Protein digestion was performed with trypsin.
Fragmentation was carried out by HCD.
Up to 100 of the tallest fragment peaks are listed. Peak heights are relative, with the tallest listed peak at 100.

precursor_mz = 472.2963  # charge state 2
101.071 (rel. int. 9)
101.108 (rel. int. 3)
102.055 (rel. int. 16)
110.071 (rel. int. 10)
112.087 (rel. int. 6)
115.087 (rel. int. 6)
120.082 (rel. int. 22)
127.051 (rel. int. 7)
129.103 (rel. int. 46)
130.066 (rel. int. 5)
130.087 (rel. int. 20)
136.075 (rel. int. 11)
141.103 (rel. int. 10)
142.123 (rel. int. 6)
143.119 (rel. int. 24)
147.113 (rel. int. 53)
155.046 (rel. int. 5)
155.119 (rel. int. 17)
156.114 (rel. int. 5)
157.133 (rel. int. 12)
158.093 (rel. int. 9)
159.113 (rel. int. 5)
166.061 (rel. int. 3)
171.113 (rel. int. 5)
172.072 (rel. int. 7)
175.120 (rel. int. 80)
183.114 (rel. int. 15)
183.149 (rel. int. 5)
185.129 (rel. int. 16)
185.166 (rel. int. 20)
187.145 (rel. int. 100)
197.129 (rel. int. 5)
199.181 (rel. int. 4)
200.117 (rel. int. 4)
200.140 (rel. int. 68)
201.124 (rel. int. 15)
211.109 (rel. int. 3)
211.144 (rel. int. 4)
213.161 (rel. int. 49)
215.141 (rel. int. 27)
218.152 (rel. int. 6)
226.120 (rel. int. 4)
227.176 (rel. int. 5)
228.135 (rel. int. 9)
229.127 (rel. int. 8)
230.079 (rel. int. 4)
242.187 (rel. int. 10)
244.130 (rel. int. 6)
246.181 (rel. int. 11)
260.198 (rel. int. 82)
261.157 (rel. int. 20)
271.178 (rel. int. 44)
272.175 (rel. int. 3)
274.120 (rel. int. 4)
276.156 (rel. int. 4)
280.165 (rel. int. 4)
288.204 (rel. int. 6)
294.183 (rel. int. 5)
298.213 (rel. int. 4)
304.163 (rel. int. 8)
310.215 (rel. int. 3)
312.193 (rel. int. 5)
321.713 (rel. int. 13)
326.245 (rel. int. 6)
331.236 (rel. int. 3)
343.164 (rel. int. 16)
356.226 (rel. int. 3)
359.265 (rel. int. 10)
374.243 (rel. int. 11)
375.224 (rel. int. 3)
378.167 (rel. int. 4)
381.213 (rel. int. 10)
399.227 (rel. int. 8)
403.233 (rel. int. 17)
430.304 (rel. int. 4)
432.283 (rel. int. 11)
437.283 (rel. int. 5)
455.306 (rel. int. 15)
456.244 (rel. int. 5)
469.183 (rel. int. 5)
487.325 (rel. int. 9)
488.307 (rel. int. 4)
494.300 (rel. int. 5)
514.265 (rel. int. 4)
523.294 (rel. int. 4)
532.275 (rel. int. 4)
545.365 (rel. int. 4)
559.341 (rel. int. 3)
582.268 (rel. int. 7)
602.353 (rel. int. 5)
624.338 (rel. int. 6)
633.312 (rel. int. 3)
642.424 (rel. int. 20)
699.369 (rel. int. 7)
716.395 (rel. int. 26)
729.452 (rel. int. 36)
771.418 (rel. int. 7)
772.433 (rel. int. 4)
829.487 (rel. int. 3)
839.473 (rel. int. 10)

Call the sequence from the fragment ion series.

The precursor sits at m/z 472.2963 with charge 2+, so the neutral mass is 942.578 Da.

Starting from water plus a proton (19.018), the y series reads from the C-terminus:
y1 147.113: +128.095 = K
y2 218.152: +71.039 = A
y3 331.236: +113.084 = L/I
y4 432.283: +101.047 = T
y5 545.365: +113.082 = L/I
y6 642.424: +97.059 = P
y7 729.452: +87.028 = S
Remainder from the last y ion to MH+: 214.13 = tentatively L/I + T, order unknown

b series, reading in from the N-terminus, initial value a proton (1.007):
b2 215.141: +214.134 = tentatively L/I + T, order unknown
b4 399.227: +184.086 = tentatively P + S, order unknown

Result: [214.134]SPLTLAK, incomplete where a mass is shown. L is written for L/I.

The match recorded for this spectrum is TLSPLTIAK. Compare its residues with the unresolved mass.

- TL: calculated 214.132, observed 214.134
Whole peptide: calculated 942.575 Da, measured 942.578.

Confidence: very high
Labelled peaks: 101.108 Imm-K; 129.103 y1-H2O; 130.087 y1-NH3; 147.113 y1; 187.145 a2; 197.129 b2-H2O; 200.140 y2-H2O; 201.124 y2-NH3; 215.141 b2; 218.152 y2; 294.183 internal PLT-H2O; 312.193 internal PLT; 321.713 y6²⁺; 331.236 y3; 356.226 y7-H2O²⁺; 381.213 b4-H2O; 399.227 b4; 432.283 y4; 494.300 b5-H2O; 545.365 y5; 642.424 y6; 729.452 y7